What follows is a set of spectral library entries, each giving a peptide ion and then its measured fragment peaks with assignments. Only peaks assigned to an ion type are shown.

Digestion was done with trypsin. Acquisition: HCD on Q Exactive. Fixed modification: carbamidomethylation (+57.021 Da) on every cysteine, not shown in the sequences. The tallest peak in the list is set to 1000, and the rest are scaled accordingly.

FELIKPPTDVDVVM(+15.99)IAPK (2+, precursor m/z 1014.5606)
147.113 = 18 (y1)
199.181 = 49 (int(LI-CO))
226.155 = 31 (y2-H2O)
227.176 = 21 (int(LI))
242.186 = 166 (int(IK))
244.166 = 190 (y2)
249.124 = 33 (a2)
277.118 = 408 (b2)
315.203 = 63 (y3)
355.271 = 27 (int(LIK))
356.220 = 28 (int(ELI))
390.203 = 1000 (b3)
428.288 = 18 (y4)
475.292 = 198 (a4)
503.287 = 285 (b4)
510.258 = 18 (int(PPTDV))
575.326 = 22 (y5)
625.282 = 20 (int(PPTDVD))
628.331 = 24 (b11(2+))
631.383 = 47 (b5)
667.373 = 43 (y13-CH4SO(2+))
677.869 = 19 (b12(2+))
699.372 = 192 (y13(2+))
728.436 = 43 (b6)
731.420 = 33 (y14-CH4SO(2+))
763.419 = 159 (y14(2+))
773.462 = 35 (y7)
888.486 = 17 (y8)
982.561 = 149 (prec-CH4SO(2+))
987.560 = 29 (y9)
1006.042 = 17 (prec-NH3(2+))
1041.569 = 15 (b9)
1203.630 = 15 (y11)
1255.669 = 23 (b11)
1282.678 = 25 (y12-H2O)
1300.683 = 64 (y12)
1333.738 = 303 (y13-CH4SO)
1354.739 = 22 (b12)
1379.726 = 33 (y13-H2O)
1397.737 = 985 (y13)
1453.784 = 15 (b13)
1461.840 = 28 (y14-CH4SO)
1525.831 = 74 (y14)
1720.954 = 16 (b16-CH4SO)
1784.955 = 40 (b16)
How sure: 99%

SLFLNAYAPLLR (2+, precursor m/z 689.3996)
120.081 = 1000 (Imm-F)
136.076 = 224 (Imm-Y)
173.129 = 474 (a2)
175.119 = 273 (y1)
183.149 = 129 (int(PL-CO))
201.124 = 714 (b2)
211.144 = 136 (int(PL))
228.135 = 131 (int(LN))
233.165 = 306 (int(LF-CO))
261.160 = 174 (int(LF))
288.203 = 60 (y2)
330.183 = 61 (b3-H2O)
348.192 = 649 (b3)
375.203 = 116 (int(FLN))
446.243 = 51 (int(FLNA))
481.313 = 61 (y4-NH3)
498.340 = 402 (y4)
558.295 = 84 (b5-NH3)
569.378 = 469 (y5)
628.349 = 61 (b6-H2O)
646.355 = 105 (b6)
732.440 = 734 (y6)
803.479 = 457 (y7)
900.498 = 76 (y8-NH3)
917.521 = 899 (y8)
1030.606 = 339 (y9)
1177.670 = 145 (y10)
How sure: 99%

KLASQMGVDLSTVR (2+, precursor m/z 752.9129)
175.119 = 1000 (y1)
242.186 = 162 (b2)
313.224 = 214 (b3)
575.352 = 381 (y5)
659.355 = 152 (b6)
690.384 = 237 (y6)
744.408 = 454 (prec-NH3(2+))
846.471 = 561 (y8)
977.511 = 437 (y9)
1192.604 = 424 (y11)
1263.635 = 650 (y12)
1376.727 = 178 (y13)
How sure: 99%

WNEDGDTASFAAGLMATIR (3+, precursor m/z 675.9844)
159.092 = 168 (Imm-W)
175.119 = 471 (y1)
242.151 = 94 (int(AGL))
288.204 = 118 (y2)
389.251 = 193 (y3)
460.289 = 362 (y4)
560.304 = 98 (y11-H2O(2+))
591.329 = 652 (y5)
704.413 = 232 (y6)
717.254 = 90 (b6)
743.417 = 611 (y7-H2O)
761.434 = 1000 (y7)
832.471 = 700 (y8)
903.510 = 367 (y9)
958.351 = 359 (b9-H2O)
How sure: 99%